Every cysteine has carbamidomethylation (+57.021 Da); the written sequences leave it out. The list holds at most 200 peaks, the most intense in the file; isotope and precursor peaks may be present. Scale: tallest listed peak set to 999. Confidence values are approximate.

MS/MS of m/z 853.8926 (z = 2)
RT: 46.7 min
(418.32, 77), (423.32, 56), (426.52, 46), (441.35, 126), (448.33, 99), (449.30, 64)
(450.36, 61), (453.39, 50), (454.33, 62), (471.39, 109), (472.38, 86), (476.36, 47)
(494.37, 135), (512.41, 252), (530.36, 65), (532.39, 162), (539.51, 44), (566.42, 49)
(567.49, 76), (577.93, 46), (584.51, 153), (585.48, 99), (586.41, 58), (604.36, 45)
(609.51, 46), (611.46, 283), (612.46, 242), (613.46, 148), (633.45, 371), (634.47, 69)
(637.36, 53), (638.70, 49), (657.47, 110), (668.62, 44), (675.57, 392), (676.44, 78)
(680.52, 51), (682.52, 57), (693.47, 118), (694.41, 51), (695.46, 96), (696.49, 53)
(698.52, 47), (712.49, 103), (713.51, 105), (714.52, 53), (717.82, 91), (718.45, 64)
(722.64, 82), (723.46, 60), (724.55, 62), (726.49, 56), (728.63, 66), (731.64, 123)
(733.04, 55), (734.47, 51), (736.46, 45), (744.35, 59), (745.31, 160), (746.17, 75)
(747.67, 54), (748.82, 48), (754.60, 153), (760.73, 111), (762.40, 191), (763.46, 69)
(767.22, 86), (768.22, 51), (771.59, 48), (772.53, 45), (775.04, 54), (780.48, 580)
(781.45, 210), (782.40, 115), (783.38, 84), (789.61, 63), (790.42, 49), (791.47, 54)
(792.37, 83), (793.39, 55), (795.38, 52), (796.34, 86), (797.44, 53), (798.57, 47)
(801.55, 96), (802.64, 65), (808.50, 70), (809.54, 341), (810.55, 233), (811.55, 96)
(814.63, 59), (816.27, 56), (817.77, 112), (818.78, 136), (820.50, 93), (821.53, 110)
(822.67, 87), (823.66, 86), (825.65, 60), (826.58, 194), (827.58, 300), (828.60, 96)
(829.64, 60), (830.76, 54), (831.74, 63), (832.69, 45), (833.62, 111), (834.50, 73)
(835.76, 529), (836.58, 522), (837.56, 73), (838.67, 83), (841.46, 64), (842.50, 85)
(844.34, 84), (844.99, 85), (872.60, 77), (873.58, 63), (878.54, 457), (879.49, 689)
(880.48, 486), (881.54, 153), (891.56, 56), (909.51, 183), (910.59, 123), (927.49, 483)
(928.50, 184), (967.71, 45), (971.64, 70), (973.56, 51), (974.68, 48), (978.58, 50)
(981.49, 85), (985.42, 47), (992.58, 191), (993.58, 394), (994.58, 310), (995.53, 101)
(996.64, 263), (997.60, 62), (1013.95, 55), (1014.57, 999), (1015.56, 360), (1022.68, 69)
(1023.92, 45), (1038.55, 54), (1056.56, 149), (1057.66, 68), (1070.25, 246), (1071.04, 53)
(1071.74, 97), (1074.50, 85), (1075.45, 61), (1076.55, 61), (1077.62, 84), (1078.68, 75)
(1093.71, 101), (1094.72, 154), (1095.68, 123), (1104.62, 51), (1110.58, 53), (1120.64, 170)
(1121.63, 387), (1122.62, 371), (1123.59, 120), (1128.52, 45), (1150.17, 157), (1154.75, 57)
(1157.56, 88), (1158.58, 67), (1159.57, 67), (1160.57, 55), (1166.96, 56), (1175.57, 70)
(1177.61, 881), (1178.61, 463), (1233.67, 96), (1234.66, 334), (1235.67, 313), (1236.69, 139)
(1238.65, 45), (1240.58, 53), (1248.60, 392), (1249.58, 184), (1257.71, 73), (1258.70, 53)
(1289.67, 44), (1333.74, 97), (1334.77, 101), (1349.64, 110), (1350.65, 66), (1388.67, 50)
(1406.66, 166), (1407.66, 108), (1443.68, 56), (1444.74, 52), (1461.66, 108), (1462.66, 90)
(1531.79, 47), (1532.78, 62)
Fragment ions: 1014.57 -> y9, 1177.61 -> y10, 780.48 -> y7 or b9, 927.49 -> y8, 1178.61 -> y10 M+1, 1248.60 -> y11, 675.57 -> y12(2+), 633.45 -> y6, 1015.56 -> y9 M+1, 512.41 -> b7-18, 762.40 -> b9-18 or y7-18, 1249.58 -> y11 M+1, 928.50 -> y8 M+1, 909.51 -> b10-18 or y8-18, 1406.66 -> y13, 532.39 -> y5, 754.60 -> y14(2+), 1056.56 -> b11-18, 441.35 -> b6-18, 693.47 -> b8, 1349.64 -> y12, 1407.66 -> y13 M+1, 1461.66 -> b15, 1462.66 -> b15 M+1, 1157.56 -> b12-18, 1074.50 -> b11, 844.99 -> precursor-18(2+), 418.32 -> y4, 1175.57 -> b12, 634.47 -> y6 M+1, 1057.66 -> b11-18 M+1, 1158.58 -> b12-18 M+1, 1350.65 -> y12 M+1, 530.36 -> b7, 1532.78 -> b16, 1075.45 -> b11 M+1, 1443.68 -> b15-18, 694.41 -> b8 M+1, 1388.67 -> y13-18, 1289.67 -> b13
Match: AGATGTAYSFFTNGDAR
Reliability: high, 99%
Modifications: none | Molecular formula: C74H107N21O26 | Calculated monoisotopic mass: 1705.7696 Da | Mass error: +0.6 ppm | Intensity explained: 32% | Observed mass: 1705.771 Da | Residues the ladder does not order: A1-A3, G14-D15

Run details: The origin of the sample is Chlamydomonas reinhardtii. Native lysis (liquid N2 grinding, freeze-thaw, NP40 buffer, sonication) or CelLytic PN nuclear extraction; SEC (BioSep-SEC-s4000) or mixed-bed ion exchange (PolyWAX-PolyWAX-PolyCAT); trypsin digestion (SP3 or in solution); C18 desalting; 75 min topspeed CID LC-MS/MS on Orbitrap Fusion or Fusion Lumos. Experimental condition: run type: fraction series; material: whole cells; fraction: 50. Digestion enzyme: trypsin. Fragment ions were generated by CID. Fragment masses are of low resolution, good to about 0.5 m/z.